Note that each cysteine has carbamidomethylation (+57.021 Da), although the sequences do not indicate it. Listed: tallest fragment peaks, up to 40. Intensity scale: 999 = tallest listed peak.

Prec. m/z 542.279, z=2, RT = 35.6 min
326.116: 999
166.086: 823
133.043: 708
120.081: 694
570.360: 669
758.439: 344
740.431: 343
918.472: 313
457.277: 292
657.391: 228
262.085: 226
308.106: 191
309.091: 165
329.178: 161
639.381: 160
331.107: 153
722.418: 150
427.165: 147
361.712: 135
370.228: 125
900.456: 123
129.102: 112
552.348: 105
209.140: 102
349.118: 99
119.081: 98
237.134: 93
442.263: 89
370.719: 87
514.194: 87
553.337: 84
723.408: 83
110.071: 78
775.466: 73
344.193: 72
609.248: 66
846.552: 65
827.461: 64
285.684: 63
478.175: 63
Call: KSQLLSTCF
Est. probability: 99%
Other contenders: nothing close
Modifications: only the fixed ones
Chemical formula: C47H78N12O15S
Matched intensity: 83%
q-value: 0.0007
Specificity: one end was not made by the enzyme
Order not shown by the fragments: K1-Q3
Fragment ions: y1 = 166.086 | y2 = 326.116 | y3 = 427.165 | y4 = 514.194 | b3 = 344.193 | b4 = 457.277 | b5 = 570.360 | b5++ = 285.684 | b6 = 657.391 | b7 = 758.439 | b8 = 918.472 | y2-H2O = 308.106 | b5-H2O = 552.348 | b5-NH3 = 553.337 | b6-H2O = 639.381 | b7-H2O = 740.431 | b7-H2O++ = 370.719 | b8-H2O = 900.456 | int TC = 262.085 | int SQL = 329.178 | int STC-H2O = 331.107 | int STC = 349.118 | int SQLL = 442.263 | immonium F = 120.081 | immonium C(cam) = 133.043

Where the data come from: Sample conditions: run type: standard; material: synthetic tryptic peptide pool. Spectra were recorded on Orbitrap Fusion ETD using HCD fragmentation. The peptides are synthetic standards.